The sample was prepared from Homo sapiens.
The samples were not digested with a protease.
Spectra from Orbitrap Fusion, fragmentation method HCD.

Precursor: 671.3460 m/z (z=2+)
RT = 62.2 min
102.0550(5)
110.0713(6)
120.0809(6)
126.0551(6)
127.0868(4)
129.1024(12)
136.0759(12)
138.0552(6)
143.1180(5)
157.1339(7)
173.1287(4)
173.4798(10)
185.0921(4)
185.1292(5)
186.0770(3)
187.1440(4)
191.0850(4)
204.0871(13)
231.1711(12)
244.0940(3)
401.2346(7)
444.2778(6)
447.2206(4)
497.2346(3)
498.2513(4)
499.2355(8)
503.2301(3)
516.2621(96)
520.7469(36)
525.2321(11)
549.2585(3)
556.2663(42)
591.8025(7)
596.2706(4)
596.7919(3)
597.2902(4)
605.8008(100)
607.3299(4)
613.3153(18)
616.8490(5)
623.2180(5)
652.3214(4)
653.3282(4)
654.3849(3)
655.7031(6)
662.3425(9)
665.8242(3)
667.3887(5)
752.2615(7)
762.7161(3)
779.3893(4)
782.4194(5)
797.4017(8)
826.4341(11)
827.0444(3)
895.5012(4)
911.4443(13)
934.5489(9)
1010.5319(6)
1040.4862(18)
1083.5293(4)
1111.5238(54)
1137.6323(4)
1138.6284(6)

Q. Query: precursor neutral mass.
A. Mass (neutral) 1340.677 Da, computed as (m/z − 1.00728) × 2.

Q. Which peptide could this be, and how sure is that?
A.
#1 RLMDPPSNEAVL [secure, 99%]

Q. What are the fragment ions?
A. 605.8008 (b11 2+), 516.2621 (b4), 1111.5238 (b10), 556.2663 (b10 2+), 520.7469 (b9 2+), 613.3153 (b5), 1040.4862 (b9), 911.4443 (b8), 231.1711 (y2), 826.4341 (y8), 525.2321 (internal PPSNE), 662.3425 (parent-H2O 2+), 797.4017 (b7), 499.2355 (b4-NH3), 401.2346 (b3), 102.0550 (immonium E), 779.3893 (b7-H2O), 597.2902 (b11-NH3 2+), 1083.5293 (a10), 447.2206 (b8-H2O 2+), 596.2706 (internal PPSNEA), 498.2513 (b4-H2O), 185.0921 (internal PS), 244.0940 (internal NE), 596.7919 (b11-H2O 2+)